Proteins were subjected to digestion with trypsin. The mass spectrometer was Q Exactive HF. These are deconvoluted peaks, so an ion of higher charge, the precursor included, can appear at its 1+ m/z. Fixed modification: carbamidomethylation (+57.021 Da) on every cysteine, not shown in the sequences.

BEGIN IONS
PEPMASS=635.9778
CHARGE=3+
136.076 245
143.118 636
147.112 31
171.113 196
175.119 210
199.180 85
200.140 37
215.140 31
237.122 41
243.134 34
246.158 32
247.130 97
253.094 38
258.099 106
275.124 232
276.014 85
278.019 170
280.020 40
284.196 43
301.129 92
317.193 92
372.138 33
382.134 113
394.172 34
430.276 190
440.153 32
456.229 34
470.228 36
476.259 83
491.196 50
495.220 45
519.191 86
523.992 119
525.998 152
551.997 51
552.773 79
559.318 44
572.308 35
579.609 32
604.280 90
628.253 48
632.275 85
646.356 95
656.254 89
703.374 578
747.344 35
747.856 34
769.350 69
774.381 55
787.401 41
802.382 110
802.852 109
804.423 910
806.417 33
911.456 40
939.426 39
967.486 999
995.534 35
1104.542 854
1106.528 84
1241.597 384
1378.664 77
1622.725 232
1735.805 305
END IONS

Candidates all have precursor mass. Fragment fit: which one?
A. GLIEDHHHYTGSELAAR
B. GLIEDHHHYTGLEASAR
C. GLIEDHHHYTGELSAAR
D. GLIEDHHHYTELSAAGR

Result: A, GLIEDHHHYTGSELAAR. Matched b and y ions: 21 for A, 18 for B, 19 for C and 16 for D.

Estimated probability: 0.99
Peak assignments: [(136.076, "immonium Y"), (143.118, "a2"), (171.113, "b2"), (175.119, "y1"), (215.140, "internal IE-CO"), (243.134, "internal IE"), (246.158, "y2"), (247.130, "internal HH-CO"), (253.094, "internal DH"), (275.124, "internal HH"), (284.196, "b3"), (301.129, "internal HY"), (317.193, "y3"), (382.134, "internal EDH"), (430.276, "y4"), (470.228, "b8++"), (495.220, "internal IEDH"), (519.191, "internal EDHH"), (552.773, "y10++"), (559.318, "y5"), (646.356, "y6"), (703.374, "y7"), (747.344, "y13++"), (787.401, "y8-NH3"), (802.382, "b7"), (802.852, "y14-H2O++"), (804.423, "y8"), (939.426, "b8"), (967.486, "y9"), (1104.542, "y10"), (1241.597, "y11"), (1378.664, "y12"), (1622.725, "y14"), (1735.805, "y15")]